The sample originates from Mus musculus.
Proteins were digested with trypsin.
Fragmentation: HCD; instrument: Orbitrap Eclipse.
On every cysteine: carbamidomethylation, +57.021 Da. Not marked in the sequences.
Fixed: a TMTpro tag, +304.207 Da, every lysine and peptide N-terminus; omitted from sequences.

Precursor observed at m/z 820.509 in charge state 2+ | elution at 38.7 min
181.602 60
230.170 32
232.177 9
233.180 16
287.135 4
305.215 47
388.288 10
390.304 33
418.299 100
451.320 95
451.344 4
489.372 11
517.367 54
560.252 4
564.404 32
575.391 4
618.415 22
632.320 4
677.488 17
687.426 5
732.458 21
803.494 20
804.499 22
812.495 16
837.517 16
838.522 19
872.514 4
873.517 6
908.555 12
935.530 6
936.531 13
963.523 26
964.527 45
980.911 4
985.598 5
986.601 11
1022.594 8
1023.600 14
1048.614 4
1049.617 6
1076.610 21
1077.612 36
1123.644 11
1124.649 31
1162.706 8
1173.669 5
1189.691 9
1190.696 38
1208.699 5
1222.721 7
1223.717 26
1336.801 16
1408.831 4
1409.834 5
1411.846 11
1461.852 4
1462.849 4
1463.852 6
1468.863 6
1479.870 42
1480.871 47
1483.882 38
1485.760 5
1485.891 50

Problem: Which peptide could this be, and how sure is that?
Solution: LVTNACLIK
Reliability: 0.99

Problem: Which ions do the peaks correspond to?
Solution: 287.135 TNA internal; 305.215 cleaved tag; 390.304 a1; 418.299 b1; 451.320 y1; 489.372 a2; 517.367 b2; 564.404 y2; 618.415 b3; 677.488 y3; 732.458 b4; 803.494 b5; 837.517 y4; 908.555 y5; 935.530 a6; 963.523 b6; 1022.594 y6; 1048.614 a7; 1076.610 b7; 1123.644 y7; 1189.691 b8; 1222.721 y8

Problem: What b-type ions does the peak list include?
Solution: b1, b2, b3, b4, b5, b6, b7 and b8.